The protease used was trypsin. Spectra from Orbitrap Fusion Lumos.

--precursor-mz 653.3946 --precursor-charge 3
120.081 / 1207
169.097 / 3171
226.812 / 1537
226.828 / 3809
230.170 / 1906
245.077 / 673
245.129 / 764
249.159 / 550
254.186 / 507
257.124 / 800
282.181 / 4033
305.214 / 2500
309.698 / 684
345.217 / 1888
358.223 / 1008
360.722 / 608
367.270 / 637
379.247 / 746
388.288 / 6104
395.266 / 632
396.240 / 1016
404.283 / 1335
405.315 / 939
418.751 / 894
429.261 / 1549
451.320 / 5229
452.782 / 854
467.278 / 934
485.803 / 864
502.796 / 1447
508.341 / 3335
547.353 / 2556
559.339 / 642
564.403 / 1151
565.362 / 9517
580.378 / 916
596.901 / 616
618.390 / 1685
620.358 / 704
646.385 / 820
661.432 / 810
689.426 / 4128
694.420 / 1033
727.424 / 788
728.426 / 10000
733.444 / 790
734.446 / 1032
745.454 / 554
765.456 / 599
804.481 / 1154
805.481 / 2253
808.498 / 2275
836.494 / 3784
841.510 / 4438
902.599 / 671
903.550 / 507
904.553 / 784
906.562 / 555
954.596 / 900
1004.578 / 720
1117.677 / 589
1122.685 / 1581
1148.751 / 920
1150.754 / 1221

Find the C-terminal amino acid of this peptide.
Lysine, i.e. K.

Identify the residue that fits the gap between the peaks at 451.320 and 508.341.
A difference of 57.021 is observed; it matches glycine (G), residue mass 57.021.

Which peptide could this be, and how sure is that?
AANK(+304.21)FPAIIYGGK(+304.21) (very high, 99%)

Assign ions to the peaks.
| m/z | ion |
|---|---|
| 120.081 | immonium F |
| 169.097 | PA internal |
| 245.129 | FP internal |
| 257.124 | b_3 |
| 282.181 | PAI internal |
| 305.214 | cleaved tag |
| 345.217 | b_4++ |
| 395.266 | PAII internal |
| 418.751 | b_5++ |
| 451.320 | y_1 |
| 467.278 | b_6++ |
| 502.796 | b_7++ |
| 508.341 | y_2 |
| 547.353 | y_3-H2O |
| 559.339 | b_8++ |
| 565.362 | y_3 |
| 580.378 | K(+304.21)F internal |
| 618.390 | ANK(+304.21) internal |
| 661.432 | a_4 |
| 689.426 | b_4 |
| 694.420 | NK(+304.21)F internal |
| 728.426 | y_4 |
| 765.456 | ANK(+304.21)F internal |
| 808.498 | a_5 |
| 836.494 | b_5 |
| 841.510 | y_5 |
| 954.596 | y_6 |
| 1004.578 | b_7 |
| 1117.677 | b_8 |
| 1122.685 | y_8 |

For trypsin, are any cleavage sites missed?
Count: 1. Location: after K4.